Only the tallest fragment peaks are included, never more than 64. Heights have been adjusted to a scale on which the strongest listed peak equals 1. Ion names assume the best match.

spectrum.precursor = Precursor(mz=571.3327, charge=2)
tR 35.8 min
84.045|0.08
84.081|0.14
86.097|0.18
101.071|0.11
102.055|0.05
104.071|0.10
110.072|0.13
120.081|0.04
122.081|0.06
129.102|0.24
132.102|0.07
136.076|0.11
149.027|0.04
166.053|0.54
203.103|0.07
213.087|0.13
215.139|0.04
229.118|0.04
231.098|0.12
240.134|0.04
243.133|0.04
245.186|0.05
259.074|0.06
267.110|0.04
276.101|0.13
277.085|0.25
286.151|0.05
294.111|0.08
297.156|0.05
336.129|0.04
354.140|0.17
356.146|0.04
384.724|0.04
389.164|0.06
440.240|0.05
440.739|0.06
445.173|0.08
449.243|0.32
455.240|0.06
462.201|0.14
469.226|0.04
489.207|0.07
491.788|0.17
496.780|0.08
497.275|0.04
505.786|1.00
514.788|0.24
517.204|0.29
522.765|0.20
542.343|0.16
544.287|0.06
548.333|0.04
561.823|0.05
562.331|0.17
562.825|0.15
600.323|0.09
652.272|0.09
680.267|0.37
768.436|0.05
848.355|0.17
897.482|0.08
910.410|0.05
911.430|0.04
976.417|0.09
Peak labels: 132.102 is y1 +L, 245.186 is y2 +L, 600.323 is y5 +PEE, 286.151 is b2 +RE, 542.343 is b4 +KK, 768.436 is b6 +PE, 384.724 is b6++, 897.482 is b7 +E, 449.243 is b7++, 505.786 is b8++ +L, 440.240 is b7-H2O++, 496.780 is b8-H2O++, 497.275 is b8-NH3++, 562.331 is precursor-H2O++, 562.825 is precursor-NH3++, 356.146 is internal-PEE, 469.226 is internal-PEEL, 84.045 is Imm-E-H2O, 84.081 is Imm-K-NH3, 86.097 is Imm-L/I, 102.055 is Imm-E, 440.739 is b7-H2O++ 13C
Hits:
#1 REKKPEELL (90%)
#2 REKKPEELI (10%)
Mass alone cannot separate the I and L versions.
PTMs: none
Theoretical neutral mass: 1140.6503 Da
Backbone bonds with an ion: 5 of 8
Residues whose order the peaks leave open: R1-E2, P5-E6

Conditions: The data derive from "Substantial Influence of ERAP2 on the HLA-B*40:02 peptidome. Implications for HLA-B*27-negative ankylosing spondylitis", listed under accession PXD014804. The origin of the sample is Homo sapiens. The spectra come from peptides that were not subjected to protease digestion. These are HCD spectra acquired on Q Exactive.